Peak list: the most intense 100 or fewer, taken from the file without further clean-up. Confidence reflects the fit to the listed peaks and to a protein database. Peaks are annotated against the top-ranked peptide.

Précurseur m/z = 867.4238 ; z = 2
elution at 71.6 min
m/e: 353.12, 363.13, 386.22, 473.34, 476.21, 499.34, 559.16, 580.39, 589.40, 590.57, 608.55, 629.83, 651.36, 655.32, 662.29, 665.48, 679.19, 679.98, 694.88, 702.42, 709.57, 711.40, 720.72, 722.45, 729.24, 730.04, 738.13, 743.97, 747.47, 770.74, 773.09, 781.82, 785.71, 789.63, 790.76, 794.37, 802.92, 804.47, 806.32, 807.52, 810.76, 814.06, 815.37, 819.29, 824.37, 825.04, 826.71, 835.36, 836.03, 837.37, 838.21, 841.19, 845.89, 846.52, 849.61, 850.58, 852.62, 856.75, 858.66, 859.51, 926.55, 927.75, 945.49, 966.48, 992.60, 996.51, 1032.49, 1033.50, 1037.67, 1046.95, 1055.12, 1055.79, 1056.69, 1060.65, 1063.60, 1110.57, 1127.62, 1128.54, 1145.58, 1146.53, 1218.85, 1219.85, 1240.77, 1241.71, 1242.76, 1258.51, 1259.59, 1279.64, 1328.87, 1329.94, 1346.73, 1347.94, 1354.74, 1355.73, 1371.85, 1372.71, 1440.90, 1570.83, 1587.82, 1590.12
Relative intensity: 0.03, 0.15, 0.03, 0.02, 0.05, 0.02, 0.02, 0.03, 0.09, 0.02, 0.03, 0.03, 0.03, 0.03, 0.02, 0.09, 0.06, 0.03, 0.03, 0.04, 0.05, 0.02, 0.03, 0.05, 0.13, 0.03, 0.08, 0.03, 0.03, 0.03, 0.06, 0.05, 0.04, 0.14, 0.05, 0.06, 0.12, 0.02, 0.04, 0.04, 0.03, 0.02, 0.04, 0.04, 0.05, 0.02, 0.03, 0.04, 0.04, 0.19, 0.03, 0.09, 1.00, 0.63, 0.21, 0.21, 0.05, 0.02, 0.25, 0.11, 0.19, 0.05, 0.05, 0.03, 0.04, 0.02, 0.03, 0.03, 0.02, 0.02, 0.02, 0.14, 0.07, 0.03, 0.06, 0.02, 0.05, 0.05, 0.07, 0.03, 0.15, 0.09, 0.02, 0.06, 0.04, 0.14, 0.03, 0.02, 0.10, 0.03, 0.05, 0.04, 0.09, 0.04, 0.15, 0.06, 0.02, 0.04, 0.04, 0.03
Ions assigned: 363.13: y3 +SEK, 589.40: y5 +LI, 702.42: y6 +I, 789.63: y7 +S, 926.55: y8 +H, 1055.79: y9 +E, 1218.85: y10 +Y, 1346.73: y11 +Q, 945.49: b7, 1032.49: b8 +S, 1145.58: b9 +I, 1258.51: b10 +L, 1371.85: b11 +I, 1587.82: b13 +SE, 1037.67: y9-H2O, 1328.87: y11-H2O, 729.24: y12-H2O^2+, 499.34: b4-NH3, 662.29: b5-NH3, 1127.62: b9-H2O, 1240.77: b10-H2O, 1241.71: b10-NH3, 1354.74: b11-NH3, 1440.90: b12-H2O, 1570.83: b13-NH3, 651.36: a5, 858.66: prec-H2O^2+, 590.57: y5 13C, 790.76: y7 13C, 1056.69: y9 13C, 1146.53: b9 13C, 1219.85: y10 13C, 1242.76: b10-NH3 13C, 1259.59: b10 13C, 1329.94: y11-H2O 13C, 1355.73: b11-NH3 13C, 1372.71: b11 13C
Sequences that fit:
1. [+43.0058]-SEQQYEHSILISEK, 0.75
Neutral mass: 1732.833 Da

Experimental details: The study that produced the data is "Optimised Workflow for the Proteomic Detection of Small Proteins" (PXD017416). The sample analysed here came from Bacillus subtilis subsp. subtilis str. 168. Sample conditions: strain: 168 trp+; material: cells; extract: Lys-C digest; method: LTQ Orbitrap Elite, CID. Fragmentation method: CID. Low-resolution MS/MS; allow 0.5 m/z on fragment masses.